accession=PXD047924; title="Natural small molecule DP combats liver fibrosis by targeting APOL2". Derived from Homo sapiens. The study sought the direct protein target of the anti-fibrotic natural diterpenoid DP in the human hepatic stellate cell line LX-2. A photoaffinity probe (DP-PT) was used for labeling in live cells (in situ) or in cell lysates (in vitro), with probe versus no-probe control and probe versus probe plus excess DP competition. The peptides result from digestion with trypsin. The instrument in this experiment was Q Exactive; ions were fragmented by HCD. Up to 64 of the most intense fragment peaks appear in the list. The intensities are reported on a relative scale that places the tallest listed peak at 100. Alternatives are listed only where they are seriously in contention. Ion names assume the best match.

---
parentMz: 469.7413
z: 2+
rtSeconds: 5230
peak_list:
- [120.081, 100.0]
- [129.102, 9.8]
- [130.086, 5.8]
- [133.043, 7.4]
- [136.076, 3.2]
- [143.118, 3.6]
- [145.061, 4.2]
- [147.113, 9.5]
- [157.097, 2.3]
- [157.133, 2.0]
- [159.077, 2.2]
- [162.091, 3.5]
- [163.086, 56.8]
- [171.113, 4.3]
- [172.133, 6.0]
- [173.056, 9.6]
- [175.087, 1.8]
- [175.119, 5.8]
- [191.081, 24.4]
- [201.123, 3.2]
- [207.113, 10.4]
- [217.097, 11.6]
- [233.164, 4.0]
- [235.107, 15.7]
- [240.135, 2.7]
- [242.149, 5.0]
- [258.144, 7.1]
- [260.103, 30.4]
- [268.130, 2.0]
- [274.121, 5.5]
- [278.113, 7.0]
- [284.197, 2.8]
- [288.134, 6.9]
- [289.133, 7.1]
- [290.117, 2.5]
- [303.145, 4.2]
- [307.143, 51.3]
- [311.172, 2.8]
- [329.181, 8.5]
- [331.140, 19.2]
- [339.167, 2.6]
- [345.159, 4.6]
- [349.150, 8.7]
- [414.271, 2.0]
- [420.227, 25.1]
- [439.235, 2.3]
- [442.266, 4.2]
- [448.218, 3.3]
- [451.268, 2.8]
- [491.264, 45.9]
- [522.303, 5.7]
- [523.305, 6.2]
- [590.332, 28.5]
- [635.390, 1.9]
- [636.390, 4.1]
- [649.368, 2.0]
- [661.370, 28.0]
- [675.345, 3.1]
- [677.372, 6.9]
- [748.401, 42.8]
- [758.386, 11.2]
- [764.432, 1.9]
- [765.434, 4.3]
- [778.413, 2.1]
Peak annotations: y1 +K (147.113), y2 +C(cam) (307.143), y3 +L (420.227), y4 +A (491.264), y5 +V (590.332), y6 +A (661.370), y7 +S (748.401), b1 +(carb)-F (191.081), b2 +S (278.113), b3 +A (349.150), b4 +V (448.218), y1-18 (129.102), y1-17 (130.086), y2-18 (289.133), y2-17 (290.117), b2-18 (260.103), b3-18 (331.140), a1 (163.086), int. AV-28 (143.118), int. SA (159.077), int. AV (171.113), int. SAV-18 (240.135), int. AVA (242.149), int. SAV (258.144), int. LC(cam) (274.121), int. VAL (284.197), int. SAVA (329.181), int. ALC(cam) (345.159), imm F (120.081), imm C(cam) (133.043)
Sequence: (carb)-FSAVALC(cam)K (90%)
Calculated mass: 937.4691 Da; Backbone bonds with an ion: 7 of 7; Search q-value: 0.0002; Source protein: Ubiquitin carboxyl-terminal hydrolase isozyme L1 (UCHL1, P09936); Taxon: Homo sapiens; Order taken from the database: none